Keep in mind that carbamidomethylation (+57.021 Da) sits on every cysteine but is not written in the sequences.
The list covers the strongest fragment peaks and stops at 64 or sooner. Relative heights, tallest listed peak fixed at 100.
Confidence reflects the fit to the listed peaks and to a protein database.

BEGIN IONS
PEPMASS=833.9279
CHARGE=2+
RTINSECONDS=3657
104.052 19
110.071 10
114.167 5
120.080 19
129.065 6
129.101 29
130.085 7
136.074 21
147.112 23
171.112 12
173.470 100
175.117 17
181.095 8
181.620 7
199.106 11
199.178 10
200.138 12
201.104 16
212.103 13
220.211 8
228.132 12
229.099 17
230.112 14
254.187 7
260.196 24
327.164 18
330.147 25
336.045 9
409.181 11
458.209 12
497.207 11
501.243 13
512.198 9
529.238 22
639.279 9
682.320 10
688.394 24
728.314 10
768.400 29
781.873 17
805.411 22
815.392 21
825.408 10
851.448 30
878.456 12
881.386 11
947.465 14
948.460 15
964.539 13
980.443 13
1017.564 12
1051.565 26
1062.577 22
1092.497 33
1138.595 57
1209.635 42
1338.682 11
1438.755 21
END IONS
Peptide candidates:
1. MPTQASSLYSNNIIK | high
Modified residues: none
Precursor error: +1.0 ppm
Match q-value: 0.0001
Precursor neutral mass: 1665.841 Da
Residues the ladder does not order: S10-I13
Fragment assignments:
  104.05 imm M
  129.10 y1-H2O
  130.09 y1-NH3
  136.07 imm Y
  147.11 y1
  171.11 internal PT-CO
  181.10 internal PT-H2O
  199.11 internal PT
  200.14 internal NI-CO
  201.10 a2
  212.10 internal TQ-H2O
  228.13 internal NI
  229.10 b2
  230.11 internal TQ
  260.20 y2
  327.16 internal PTQ
  330.15 b3
  458.21 b4
  501.24 a5
  529.24 b5
  688.39 y6
  768.40 y14^2+
  825.41 prec-NH3^2+
  851.45 y7
  964.54 y8
  1051.57 y9
  1138.60 y10
  1209.64 y11
  1438.76 y13

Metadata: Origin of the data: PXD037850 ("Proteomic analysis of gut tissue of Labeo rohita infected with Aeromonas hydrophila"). The sample was prepared from Labeo rohita. Sample conditions: material: intestine tissue; treatment: vehicle (PBS injection); time: 48 hours post infection. Protein cleavage by trypsin. Fragmentation: HCD; instrument: Orbitrap Fusion.